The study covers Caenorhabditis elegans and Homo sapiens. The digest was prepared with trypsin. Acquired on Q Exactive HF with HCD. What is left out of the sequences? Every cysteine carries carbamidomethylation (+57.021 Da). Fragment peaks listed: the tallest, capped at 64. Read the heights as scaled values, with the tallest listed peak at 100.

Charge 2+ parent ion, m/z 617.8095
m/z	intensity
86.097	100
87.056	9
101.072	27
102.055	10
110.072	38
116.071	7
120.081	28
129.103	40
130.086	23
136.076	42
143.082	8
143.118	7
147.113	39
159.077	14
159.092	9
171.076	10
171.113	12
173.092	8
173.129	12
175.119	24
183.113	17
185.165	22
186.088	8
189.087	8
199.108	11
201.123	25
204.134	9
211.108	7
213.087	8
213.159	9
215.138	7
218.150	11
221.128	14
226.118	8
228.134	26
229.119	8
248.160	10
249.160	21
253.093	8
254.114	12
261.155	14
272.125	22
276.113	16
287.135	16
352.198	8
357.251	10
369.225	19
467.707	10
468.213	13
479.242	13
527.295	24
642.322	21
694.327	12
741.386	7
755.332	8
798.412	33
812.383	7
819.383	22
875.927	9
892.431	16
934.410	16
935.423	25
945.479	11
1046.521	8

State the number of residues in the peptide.
12 residues long.

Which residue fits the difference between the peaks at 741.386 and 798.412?
With a residue mass of 57.021, glycine (G) matches the gap of 57.026.

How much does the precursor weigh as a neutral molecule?
1233.604 Da, from (m/z − 1.00728) × 2.

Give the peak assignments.
175.119 -> y1 +R, 369.225 -> y3 +PP, 527.295 -> y5 +GT, 642.322 -> y6 +D, 741.386 -> y7 +V, 798.412 -> y8 +G, 945.479 -> y9 +F, 1046.521 -> y10 +T, 189.087 -> b2 +ST, 352.198 -> y3-NH3, 171.076 -> b2-H2O, 272.125 -> b3-H2O, 120.081 -> imm. F

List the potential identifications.
STTFGVDGTPPR
Probability correct: 0.99

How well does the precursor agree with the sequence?
Calculated m/z 617.8068 implies an error of +4.4 ppm.

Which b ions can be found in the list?
b2.

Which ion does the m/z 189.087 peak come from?
It is b2 at m/z 189.087: the first 2 residues (ST), charge 1+.